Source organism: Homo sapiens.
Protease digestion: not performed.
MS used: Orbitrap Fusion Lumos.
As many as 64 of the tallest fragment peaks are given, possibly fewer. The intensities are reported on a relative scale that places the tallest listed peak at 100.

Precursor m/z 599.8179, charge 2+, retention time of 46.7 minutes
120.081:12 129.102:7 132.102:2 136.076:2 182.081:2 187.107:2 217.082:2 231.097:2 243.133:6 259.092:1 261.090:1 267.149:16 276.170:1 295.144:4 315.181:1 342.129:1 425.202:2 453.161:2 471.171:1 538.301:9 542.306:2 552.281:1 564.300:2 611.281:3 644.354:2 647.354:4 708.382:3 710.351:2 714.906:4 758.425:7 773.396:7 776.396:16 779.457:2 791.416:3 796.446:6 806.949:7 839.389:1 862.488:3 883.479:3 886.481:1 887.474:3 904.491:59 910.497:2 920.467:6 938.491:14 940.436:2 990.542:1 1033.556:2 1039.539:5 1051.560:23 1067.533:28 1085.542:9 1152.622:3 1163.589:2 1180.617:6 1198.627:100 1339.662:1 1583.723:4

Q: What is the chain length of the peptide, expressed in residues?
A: Number of residues: 9.

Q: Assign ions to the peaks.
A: 120.081 = imm F | 132.102 = y1 | 243.133 = y2-H2O | 261.090 = internal-ME | 267.149 = a2 | 276.170 = internal-FK | 295.144 = b2 | 552.281 = b4 | 647.354 = y5 | 708.382 = b5 | 776.396 = y6 | 886.481 = y7-H2O | 904.491 = y7 | 910.497 = a7 | 938.491 = b7 | 1033.556 = y8-H2O | 1039.539 = a8 | 1051.560 = y8 | 1067.533 = b8 | 1198.627 = prec

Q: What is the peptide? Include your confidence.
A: FFKERVMEI
Conf.: very strong

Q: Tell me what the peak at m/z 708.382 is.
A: Peak at m/z 708.382, assigned b5: the first 5 residues (FFKER), charge 1+.

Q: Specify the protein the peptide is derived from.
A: FACT complex subunit SPT16 (SUPT16H, Q9Y5B9), residues 197 to 205.

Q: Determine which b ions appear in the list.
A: b2, b4, b5, b7 and b8.

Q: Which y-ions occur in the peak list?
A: y1, y5, y6, y7 and y8.